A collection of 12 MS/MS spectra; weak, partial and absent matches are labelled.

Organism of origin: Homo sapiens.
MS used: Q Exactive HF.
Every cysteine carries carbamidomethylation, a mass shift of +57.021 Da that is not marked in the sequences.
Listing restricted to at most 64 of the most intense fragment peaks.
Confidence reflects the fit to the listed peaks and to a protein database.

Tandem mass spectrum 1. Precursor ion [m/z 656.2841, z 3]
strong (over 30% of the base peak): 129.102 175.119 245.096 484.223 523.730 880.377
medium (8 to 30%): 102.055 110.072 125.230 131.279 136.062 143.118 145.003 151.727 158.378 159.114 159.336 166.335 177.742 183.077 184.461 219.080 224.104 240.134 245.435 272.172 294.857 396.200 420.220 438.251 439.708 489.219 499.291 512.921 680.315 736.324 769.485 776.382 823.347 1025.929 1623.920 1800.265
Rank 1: not identified
Neutral mass: 1965.830 Da

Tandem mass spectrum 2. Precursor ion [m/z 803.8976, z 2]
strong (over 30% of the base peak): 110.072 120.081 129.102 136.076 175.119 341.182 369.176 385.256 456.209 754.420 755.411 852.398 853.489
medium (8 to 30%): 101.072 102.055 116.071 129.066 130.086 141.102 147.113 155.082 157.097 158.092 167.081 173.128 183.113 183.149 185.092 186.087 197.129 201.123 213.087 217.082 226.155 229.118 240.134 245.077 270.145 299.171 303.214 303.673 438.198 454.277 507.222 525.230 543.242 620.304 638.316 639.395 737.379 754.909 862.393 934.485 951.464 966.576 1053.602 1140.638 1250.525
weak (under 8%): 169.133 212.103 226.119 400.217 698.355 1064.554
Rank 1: none found
Neutral mass: 1605.781 Da

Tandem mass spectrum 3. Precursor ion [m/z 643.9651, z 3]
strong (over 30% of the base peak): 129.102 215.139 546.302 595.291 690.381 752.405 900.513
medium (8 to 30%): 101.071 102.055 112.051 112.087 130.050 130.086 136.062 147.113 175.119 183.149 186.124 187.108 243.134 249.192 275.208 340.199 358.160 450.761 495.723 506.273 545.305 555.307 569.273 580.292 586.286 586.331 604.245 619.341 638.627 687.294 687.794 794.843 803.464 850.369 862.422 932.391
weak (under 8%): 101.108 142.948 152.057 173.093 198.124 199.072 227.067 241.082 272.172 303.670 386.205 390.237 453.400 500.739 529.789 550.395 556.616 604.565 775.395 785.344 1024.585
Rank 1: none found
Neutral mass: 1928.873 Da

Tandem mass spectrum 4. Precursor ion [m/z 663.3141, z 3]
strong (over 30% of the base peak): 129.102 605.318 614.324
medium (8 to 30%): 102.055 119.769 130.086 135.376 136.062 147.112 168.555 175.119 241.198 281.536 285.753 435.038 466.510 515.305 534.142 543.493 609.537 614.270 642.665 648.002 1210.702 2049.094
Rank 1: unidentified
Neutral mass: 1986.920 Da

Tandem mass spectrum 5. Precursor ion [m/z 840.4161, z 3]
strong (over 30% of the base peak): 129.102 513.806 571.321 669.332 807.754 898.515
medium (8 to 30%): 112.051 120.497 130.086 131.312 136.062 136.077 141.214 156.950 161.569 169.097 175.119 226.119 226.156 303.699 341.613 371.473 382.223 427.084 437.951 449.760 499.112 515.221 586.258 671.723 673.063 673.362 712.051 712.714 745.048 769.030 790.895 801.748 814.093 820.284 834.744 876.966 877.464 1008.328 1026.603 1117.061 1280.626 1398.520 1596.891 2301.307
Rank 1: no confident match
Neutral mass: 2518.226 Da

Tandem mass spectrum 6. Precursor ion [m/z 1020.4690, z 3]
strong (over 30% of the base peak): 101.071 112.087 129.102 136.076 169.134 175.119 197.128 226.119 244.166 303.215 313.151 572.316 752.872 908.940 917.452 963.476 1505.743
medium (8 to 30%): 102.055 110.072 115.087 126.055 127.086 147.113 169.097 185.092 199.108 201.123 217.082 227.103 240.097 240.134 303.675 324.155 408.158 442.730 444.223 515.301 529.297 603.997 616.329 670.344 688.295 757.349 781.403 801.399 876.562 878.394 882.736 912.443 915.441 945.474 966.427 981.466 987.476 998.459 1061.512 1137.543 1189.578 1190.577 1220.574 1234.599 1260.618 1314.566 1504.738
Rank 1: unknown
Neutral mass: 3058.385 Da

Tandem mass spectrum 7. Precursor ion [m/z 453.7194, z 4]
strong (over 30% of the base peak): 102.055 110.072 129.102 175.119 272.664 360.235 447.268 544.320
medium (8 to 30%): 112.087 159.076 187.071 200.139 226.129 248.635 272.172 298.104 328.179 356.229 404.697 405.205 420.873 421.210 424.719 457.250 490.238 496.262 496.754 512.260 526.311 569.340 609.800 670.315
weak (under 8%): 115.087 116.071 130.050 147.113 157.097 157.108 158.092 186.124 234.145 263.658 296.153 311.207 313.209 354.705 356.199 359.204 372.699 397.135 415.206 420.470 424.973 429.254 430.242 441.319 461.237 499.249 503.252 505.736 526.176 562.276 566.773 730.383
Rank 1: no confident match
Neutral mass: 1810.848 Da

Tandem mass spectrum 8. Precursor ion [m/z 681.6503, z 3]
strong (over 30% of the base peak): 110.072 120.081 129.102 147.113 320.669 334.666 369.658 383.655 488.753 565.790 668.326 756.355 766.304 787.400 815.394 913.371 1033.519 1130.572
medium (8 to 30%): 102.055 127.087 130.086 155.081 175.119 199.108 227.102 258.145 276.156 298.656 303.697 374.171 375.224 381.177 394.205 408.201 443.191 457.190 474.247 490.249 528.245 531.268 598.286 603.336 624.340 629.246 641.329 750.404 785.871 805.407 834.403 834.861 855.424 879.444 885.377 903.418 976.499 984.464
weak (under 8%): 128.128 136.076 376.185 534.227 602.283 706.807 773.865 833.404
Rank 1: T(ph)RSFGHFPGPEFLDVEK
Assignment confidence: 75%
Alternatives: TRS(ph)FGHFPGPEFLDVEK - 25%
The site of the modification is ambiguous.
Neutral mass: 2041.929 Da
Ions assigned (top candidate):
- 102.06: imm(E)
- 110.07: imm(H)
- 120.08: imm(F)
- 127.09: internal-PG-CO
- 129.10: y1-H2O
- 130.09: y1-NH3
- 147.11: y1
- 155.08: internal-PG
- 199.11: internal-PE-CO
- 227.10: internal-PE
- 258.15: y2-H2O
- 276.16: y2
- 334.67: b6-H3PO4++
- 374.17: internal-PEF
- 375.22: y3
- 376.19: internal-FLD
- 381.18: internal-PGPE
- 383.66: b6++
- 408.20: b7-H3PO4++
- 457.19: b7++
- 474.25: b4-H3PO4
- 488.75: y8++
- 490.25: y4
- 528.25: internal-PGPEF
- 531.27: b5-H3PO4
- 534.23: b9++
- 565.79: y10++
- 598.29: b11-H3PO4++
- 602.28: internal-PEFLD
- 603.34: y5
- 629.25: b5
- 641.33: internal-PGPEFL
- 668.33: b6-H3PO4
- 750.40: y6
- 766.30: b6
- 785.87: b14-H3PO4++
- 815.39: b7-H3PO4
- 834.86: b14++
- 879.44: y7
- 885.38: a7
- 913.37: b7
- 976.50: y8
- 1033.52: y9
- 1130.57: y10

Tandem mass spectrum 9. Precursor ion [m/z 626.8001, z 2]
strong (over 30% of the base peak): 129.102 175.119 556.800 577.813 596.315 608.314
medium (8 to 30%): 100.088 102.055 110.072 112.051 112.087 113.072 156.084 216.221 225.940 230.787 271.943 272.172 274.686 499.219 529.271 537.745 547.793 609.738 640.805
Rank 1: unidentified
Neutral mass: 1251.586 Da

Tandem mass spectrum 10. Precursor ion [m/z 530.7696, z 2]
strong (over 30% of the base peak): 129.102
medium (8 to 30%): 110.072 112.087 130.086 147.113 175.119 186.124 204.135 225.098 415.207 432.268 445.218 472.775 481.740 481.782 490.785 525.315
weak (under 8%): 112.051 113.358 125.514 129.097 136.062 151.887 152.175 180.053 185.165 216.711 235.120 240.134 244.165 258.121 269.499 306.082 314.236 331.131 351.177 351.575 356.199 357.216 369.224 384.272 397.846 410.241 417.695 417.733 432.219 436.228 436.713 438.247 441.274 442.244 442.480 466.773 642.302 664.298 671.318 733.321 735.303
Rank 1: unknown
Neutral mass: 1059.525 Da

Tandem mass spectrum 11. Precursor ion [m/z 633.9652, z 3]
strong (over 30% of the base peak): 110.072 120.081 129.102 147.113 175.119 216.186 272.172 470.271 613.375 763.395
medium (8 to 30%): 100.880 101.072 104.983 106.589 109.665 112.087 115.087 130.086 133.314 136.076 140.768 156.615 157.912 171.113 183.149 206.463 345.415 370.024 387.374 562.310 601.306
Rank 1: not identified
Neutral mass: 1898.874 Da

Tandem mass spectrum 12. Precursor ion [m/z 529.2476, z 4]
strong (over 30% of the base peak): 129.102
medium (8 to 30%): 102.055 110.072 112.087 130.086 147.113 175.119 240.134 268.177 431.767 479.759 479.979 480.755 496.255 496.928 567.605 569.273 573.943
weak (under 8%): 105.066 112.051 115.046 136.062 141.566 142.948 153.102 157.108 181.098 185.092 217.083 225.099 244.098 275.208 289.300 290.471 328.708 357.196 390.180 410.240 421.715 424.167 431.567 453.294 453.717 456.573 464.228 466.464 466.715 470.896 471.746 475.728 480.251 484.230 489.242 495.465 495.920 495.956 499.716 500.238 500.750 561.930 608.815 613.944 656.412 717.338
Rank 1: no peptide assigned
Neutral mass: 2112.961 Da